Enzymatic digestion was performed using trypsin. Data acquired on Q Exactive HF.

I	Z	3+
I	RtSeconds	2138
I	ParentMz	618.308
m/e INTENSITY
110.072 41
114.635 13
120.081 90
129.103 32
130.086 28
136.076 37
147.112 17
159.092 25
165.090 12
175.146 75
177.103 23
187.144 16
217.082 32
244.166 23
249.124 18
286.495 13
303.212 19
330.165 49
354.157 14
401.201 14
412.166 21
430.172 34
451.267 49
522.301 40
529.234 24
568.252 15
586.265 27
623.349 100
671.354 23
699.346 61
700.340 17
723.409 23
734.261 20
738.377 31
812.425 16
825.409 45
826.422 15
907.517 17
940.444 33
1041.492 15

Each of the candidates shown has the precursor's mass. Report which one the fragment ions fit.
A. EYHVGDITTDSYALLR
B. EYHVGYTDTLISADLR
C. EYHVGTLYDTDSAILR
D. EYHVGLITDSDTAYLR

D; EYHVGLITDSDTAYLR. For the b and y ions, the match counts are 3 for A, 3 for B, 3 for C and 12 for D.

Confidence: secure, 99%
Identified fragments: imm H 110.072, imm Y 136.076, int TD 217.082, int ITD 330.165, b3-H2O 412.166, b3 430.172, y3 451.267, y4 522.301, b4 529.234, b5-H2O 568.252, b5 586.265, y5 623.349, a6 671.354, b6 699.346, y6 738.377, b7 812.425, y7 825.409, y8 940.444, y9 1041.492